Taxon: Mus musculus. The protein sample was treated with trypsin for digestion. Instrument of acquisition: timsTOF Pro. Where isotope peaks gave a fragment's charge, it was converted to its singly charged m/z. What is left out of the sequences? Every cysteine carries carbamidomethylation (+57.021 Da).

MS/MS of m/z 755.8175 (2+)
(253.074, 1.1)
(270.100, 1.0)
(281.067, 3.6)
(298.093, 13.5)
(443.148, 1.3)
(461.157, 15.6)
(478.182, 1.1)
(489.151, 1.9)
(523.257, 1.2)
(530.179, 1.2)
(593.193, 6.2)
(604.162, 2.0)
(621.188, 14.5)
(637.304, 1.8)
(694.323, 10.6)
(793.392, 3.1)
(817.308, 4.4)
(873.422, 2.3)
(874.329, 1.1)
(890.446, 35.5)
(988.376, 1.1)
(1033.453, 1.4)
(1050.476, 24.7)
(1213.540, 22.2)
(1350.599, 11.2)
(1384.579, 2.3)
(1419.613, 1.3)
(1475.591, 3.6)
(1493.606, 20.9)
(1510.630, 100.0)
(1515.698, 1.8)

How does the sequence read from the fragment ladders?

Taking the precursor at m/z 755.8175 with its charge of 2+, we get a neutral mass of 1509.620 Da.

y series | from C-terminus | start H2O + H+ (19.018):
y? 523.257: +504.239 = a gap, not read here
y? 637.304: +114.047 = N
y? 694.323: +57.019 = G
y? 793.392: +99.069 = V
y? 890.446: +97.054 = P
y? 1050.476: +160.030 = C(+57.02)
y? 1213.540: +163.064 = Y
y? 1350.599: +137.059 = H
Remainder from the last y ion to MH+: 160.03 = C(+57.02)

b series, read from the N-terminus, beginning at a proton (1.007):
b2 298.093: +297.086 = a gap that fits C(+57.02) + H (order open)
b3 461.157: +163.064 = Y
b4 621.188: +160.031 = C(+57.02)
b6 817.308: +196.120 = a gap that fits P + V (order open)
b7 874.329: +57.021 = G
b8 988.376: +114.047 = N
Interval from the last b ion to the full peptide (MH+ less H2O): 504.24 = a gap, not read here

These steps get as far as CHYCPVGN<504.239>, leaving the gaps open.

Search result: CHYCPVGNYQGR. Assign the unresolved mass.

504.239 Da is YQGR, whose residues add up to 504.244.
Total: 1509.624 Da calculated, 1509.620 Da from the precursor.

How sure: secure, 99%
Explained peaks: a2+ (270.100), b2+ (298.093), b3-H2O+ (443.148), b3+ (461.157), y4+ (523.257), a4+ (593.193), b4+ (621.188), y5+ (637.304), y6+ (694.323), y7+ (793.392), b6+ (817.308), y8-NH3+ (873.422), b7+ (874.329), y8+ (890.446), b8+ (988.376), y9-NH3+ (1033.453), y9+ (1050.476), y10+ (1213.540), y11+ (1350.599), p+ (1510.630)